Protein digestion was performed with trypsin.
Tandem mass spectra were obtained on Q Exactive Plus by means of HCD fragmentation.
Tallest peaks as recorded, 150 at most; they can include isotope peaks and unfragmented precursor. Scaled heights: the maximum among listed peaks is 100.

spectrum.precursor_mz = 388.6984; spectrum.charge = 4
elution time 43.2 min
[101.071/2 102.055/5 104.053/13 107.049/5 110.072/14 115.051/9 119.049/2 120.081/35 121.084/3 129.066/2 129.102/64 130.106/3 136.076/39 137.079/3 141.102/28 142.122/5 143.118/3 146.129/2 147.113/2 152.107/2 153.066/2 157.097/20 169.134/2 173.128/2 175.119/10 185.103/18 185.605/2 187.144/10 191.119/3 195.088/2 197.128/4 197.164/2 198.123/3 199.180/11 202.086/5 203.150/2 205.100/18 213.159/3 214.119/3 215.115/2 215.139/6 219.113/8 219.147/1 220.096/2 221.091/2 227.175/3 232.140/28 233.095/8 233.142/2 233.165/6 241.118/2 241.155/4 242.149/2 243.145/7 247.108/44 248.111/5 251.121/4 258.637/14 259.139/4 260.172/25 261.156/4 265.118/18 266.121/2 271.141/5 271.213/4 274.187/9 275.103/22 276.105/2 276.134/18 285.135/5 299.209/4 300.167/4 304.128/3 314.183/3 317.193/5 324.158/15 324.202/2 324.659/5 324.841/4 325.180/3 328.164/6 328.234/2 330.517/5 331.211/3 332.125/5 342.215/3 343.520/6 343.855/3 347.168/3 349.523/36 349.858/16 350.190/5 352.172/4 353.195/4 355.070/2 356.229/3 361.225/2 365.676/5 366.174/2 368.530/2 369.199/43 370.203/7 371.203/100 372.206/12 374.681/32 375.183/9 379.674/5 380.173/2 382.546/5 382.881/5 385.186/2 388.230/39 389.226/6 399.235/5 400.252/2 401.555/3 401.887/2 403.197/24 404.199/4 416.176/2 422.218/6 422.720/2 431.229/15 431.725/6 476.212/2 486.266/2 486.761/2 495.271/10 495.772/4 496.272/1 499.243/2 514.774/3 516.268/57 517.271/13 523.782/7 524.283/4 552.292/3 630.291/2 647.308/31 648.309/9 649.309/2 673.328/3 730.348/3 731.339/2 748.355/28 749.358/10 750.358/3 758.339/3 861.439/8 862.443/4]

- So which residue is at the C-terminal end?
  Residue: arginine (R).

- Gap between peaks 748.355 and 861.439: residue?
  Peak-to-peak difference 113.084; matches leucine or isoleucine (L/I), residue mass 113.084.

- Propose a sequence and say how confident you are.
  1) EYGVK[GG]LTMFHGR [99%]

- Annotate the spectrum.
  175.119 [y1]; 232.140 [y2]; 369.199 [y3]; 185.103 [y3^2]; 516.268 [y4]; 258.637 [y4^2]; 647.308 [y5]; 324.158 [y5^2]; 748.355 [y6]; 374.681 [y6^2]; 861.439 [y7]; 552.292 [y8^2]; 368.530 [y8^3]; 401.555 [y9^3]; 215.115 [y2-NH3]; 352.172 [y3-NH3]; 499.243 [y4-NH3]; 730.348 [y6-H2O]; 365.676 [y6-H2O^2]; 422.218 [y7-H2O^2]; 275.103 [b2-H2O]; 332.125 [b3-H2O]; 673.328 [b5-H2O]; 102.055 [a1]; 265.118 [a2]; 129.102 [int(GV-CO)]; 157.097 [int(GV)]; 187.144 [int(LT-CO)]; 195.088 [int(HG)]; 197.128 [int(LT-H2O)]; 205.100 [int(TM-CO)]; 215.139 [int(LT)]; 221.091 [int(YG)]; 233.095 [int(TM)]; 285.135 [int(FH)]; 328.234 [int(K[GG]L-CO)]; 342.215 [int(VK[GG])]; 356.229 [int(K[GG]L)]; 399.235 [int(GVK[GG])]; 416.176 [int(MFH)]; 104.053 [imm. M]; 110.072 [imm. H]; 120.081 [imm. F]; 136.076 [imm. Y]; 121.084 [imm. F isotope]; 130.106 [int(GV-CO) isotope]; 137.079 [imm. Y isotope]; 185.605 [y3^2 isotope]; 233.142 [y2 isotope]; 259.139 [y4^2 isotope]; 266.121 [a2 isotope]; 276.105 [b2-H2O isotope]; 324.659 [y5^2 isotope]; 370.203 [y3 isotope]; 375.183 [y6^2 isotope]; 401.887 [y9^3 isotope]; 422.720 [y7-H2O^2 isotope]; 517.271 [y4 isotope]; 648.309 [y5 isotope]; 649.309 [y5 2nd isotope]; 749.358 [y6 isotope]; 750.358 [y6 2nd isotope]; 862.443 [y7 isotope]

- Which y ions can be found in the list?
  y1, y2, y3, y4, y5, y6, y7, y8 and y9.